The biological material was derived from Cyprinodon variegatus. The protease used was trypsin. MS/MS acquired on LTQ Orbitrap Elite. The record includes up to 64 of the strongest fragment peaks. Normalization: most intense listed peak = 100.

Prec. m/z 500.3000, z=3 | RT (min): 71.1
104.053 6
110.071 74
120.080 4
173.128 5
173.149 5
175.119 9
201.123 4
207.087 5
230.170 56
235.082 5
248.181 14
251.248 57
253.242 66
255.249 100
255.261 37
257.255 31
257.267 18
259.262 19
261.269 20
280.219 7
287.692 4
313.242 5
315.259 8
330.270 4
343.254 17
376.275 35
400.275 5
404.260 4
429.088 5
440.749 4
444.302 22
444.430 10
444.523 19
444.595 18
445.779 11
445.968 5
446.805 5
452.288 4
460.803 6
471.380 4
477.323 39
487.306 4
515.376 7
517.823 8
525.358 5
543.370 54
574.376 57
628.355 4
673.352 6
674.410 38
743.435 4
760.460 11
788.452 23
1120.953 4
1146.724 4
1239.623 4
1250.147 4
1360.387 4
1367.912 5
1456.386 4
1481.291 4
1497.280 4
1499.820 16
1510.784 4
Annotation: {"104.053": "immonium M", "110.071": "immonium H", "230.170": "whole tag", "287.692": "y3^2", "315.259": "a1", "343.254": "b1", "376.275": "y1", "444.302": "b2", "477.323": "y2", "515.376": "a3", "525.358": "b3-H2O", "543.370": "b3", "574.376": "y3", "674.410": "b4", "760.460": "a5", "788.452": "b5"}
Sequences that fit:
#1 (+229.16)-ITVMNHPTK(+229.16): 99%
Theoretical neutral mass: 1497.8743 Da
Error: +2.6 ppm
Matched intensity: 43%
Backbone bonds with an ion: 8 of 8
Protein match: Complement C3-like (A0A3Q2EAS2)
Neutral mass: 1497.878 Da